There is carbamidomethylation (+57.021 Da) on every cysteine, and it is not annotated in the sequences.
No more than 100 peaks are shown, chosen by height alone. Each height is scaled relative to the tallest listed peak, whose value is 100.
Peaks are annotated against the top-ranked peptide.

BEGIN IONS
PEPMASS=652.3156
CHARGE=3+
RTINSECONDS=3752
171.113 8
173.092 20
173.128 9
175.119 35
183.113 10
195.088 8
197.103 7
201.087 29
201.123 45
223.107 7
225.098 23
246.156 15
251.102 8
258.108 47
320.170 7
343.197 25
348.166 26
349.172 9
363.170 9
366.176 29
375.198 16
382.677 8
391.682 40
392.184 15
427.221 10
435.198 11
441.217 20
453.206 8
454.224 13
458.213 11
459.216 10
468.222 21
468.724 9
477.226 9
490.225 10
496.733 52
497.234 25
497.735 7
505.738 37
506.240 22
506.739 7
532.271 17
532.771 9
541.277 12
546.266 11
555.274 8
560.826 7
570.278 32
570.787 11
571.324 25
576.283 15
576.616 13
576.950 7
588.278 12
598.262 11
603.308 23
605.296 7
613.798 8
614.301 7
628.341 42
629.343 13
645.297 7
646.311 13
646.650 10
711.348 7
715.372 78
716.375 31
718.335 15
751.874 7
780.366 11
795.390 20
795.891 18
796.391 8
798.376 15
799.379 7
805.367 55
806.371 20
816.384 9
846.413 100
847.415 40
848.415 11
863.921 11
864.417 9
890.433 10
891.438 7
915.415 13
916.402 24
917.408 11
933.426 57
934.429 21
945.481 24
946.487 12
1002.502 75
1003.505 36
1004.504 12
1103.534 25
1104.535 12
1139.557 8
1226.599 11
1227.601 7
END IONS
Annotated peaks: 175.119 y_1 | 571.324 y_5 | 628.341 y_6 | 715.372 y_7 | 846.413 y_8 | 945.481 y_9 | 1002.502 y_10 | 1139.557 y_11 | 1226.599 y_12 | 613.798 y_12^2 | 751.874 y_14^2 | 795.390 y_15^2 | 863.921 y_16^2 | 576.283 y_16^3 | 366.176 b_3 | 453.206 b_4 | 816.384 b_7 | 477.226 b_8^2 | 505.738 b_9^2 | 555.274 b_10^2 | 348.166 b_3-H2O | 435.198 b_4-H2O | 598.262 b_5-H2O | 711.348 b_6-H2O | 798.376 b_7-H2O | 468.222 b_8-H2O^2 | 496.733 b_9-H2O^2 | 546.266 b_10-H2O^2 | 201.123 a_2 | 646.311 precursor-H2O^3 | 171.113 internal AV | 195.088 internal HG | 197.103 internal HS-CO | 223.107 internal SY-CO | 225.098 internal HS | 251.102 internal SY | 349.172 b_3-H2O isotope | 468.724 b_8-H2O^2 isotope | 497.234 b_9-H2O^2 isotope | 497.735 b_9-H2O^2 2nd isotope | 506.240 b_9^2 isotope | 506.739 b_9^2 2nd isotope | 576.616 y_16^3 isotope | 576.950 y_16^3 2nd isotope | 614.301 y_12^2 isotope | 629.343 y_6 isotope | 646.650 precursor-H2O^3 isotope | 716.375 y_7 isotope | 795.891 y_15^2 isotope | 796.391 y_15^2 2nd isotope | 799.379 b_7-H2O isotope | 847.415 y_8 isotope | 848.415 y_8 2nd isotope | 864.417 y_16^2 isotope | 946.487 y_9 isotope | 1003.505 y_10 isotope | 1004.504 y_10 2nd isotope | 1227.601 y_12 isotope
Rank 1: EVHSYISHGVMSGPAVER
Chance of being right: 0.90
Other contenders: n/a
Modifications: none
Chemical formula: C84H131N25O27S
Share of listed intensity explained: 61%
Cleavages seen: 12 of 17
From protein: Ribose-phosphate pyrophosphokinase (prs, Q5LNP4)
Position in protein: 253-270
Neutral mass: 1953.925 Da
Stretches of unproven order: E1-V2, Y5-I6, P14-E17
Likely interfering peptide: AEGIQSDLDEAR [z=2] - 201.087 b_2 | 246.156 y_2 | 258.108 b_3 | 375.198 y_3 | 490.225 y_4 | 603.308 y_5 | 718.335 y_6 | 805.367 y_7 | 933.426 y_8 | 1103.534 y_10

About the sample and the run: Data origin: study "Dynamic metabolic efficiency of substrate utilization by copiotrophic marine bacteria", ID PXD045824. Species listed for the study: Alteromonas macleodii and Ruegeria pomeroyi DSS-3. Experimental condition: strain: DSS-3; material: cells; medium: acetate. Cleaved with trypsin. Instrument used: Orbitrap Fusion.